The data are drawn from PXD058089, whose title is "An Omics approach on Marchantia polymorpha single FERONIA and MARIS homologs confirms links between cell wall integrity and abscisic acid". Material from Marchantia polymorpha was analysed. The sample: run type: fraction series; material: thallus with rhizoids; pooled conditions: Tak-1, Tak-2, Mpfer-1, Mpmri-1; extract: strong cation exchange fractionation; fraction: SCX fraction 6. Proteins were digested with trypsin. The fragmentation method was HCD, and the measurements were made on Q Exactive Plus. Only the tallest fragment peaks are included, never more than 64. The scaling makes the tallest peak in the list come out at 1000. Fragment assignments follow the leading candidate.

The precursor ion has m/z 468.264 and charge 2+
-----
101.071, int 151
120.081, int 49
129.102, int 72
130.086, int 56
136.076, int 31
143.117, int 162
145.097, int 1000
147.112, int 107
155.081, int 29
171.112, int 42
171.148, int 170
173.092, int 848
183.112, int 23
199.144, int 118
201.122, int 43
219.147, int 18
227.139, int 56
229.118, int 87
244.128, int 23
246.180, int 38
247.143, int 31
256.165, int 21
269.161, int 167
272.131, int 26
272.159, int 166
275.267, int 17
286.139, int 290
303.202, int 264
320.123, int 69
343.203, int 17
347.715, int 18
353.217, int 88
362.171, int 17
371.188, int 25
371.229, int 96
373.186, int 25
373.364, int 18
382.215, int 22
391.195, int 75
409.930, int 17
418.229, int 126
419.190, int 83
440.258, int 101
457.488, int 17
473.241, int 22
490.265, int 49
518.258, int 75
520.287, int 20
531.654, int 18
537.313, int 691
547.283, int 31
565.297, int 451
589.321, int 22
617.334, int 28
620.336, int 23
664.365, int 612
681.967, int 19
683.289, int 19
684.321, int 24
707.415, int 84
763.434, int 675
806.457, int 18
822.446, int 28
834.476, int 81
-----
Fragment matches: 147.112 -> y1 +K, 246.180 -> y2 +V, 303.202 -> y3 +G, 418.229 -> y4 +D, 565.297 -> y5 +F, 664.365 -> y6 +V, 763.434 -> y7 +V, 834.476 -> y8 +A, 173.092 -> b2 +TA, 272.159 -> b3 +V, 371.229 -> b4 +V, 129.102 -> y1-H2O, 130.086 -> y1-NH3, 547.283 -> y5-H2O, 155.081 -> b2-H2O, 353.217 -> b4-H2O, 145.097 -> a2, 143.117 -> int AV-CO, 171.112 -> int AV, 171.148 -> int VV-CO, 199.144 -> int VV, 219.147 -> int VF-CO, 247.143 -> int VF, 320.123 -> int FDG, 362.171 -> int VFD, 419.190 -> int VFDG, 120.081 -> immonium F
Peptide matches:
1) TAVVFDGVK, 0.99
Monoisotopic mass: 934.5124 Da; Source protein: Uncharacterized protein (AXG93_2884s1230, A0A176WKQ9); Residues the ladder does not order: none
Apparently also in the isolation window: LDGIPPAPR (2+), giving 229.118 -> b2, 286.139 -> b3, 440.258 -> y4, 537.313 -> y5, 707.415 -> y7, 822.446 -> y8